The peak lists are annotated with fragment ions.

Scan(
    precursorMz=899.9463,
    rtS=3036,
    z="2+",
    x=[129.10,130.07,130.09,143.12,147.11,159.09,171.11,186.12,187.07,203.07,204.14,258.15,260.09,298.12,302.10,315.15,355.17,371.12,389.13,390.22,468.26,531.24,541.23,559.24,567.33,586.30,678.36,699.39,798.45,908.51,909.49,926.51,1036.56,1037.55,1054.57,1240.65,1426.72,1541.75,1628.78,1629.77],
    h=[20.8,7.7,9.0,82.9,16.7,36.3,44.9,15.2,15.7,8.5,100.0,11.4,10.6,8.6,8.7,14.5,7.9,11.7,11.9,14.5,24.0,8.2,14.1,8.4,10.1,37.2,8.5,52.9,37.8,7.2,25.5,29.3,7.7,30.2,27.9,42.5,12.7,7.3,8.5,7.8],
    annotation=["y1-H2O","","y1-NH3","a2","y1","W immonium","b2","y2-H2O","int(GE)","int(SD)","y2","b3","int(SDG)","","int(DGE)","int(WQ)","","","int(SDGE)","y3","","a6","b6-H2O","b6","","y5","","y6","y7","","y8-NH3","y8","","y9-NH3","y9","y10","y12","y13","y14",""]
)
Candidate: GLSDGEWQQVLN(-17.03)VWGK
Probability correct: 75%

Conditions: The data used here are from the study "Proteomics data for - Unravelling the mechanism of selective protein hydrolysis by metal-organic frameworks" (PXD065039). The specimen is from Bos taurus. Sample conditions: material: purified myoglobin; treatment: UiO-66 hydrolysis. Digestion was done with trypsin. Spectra from Q Exactive HF.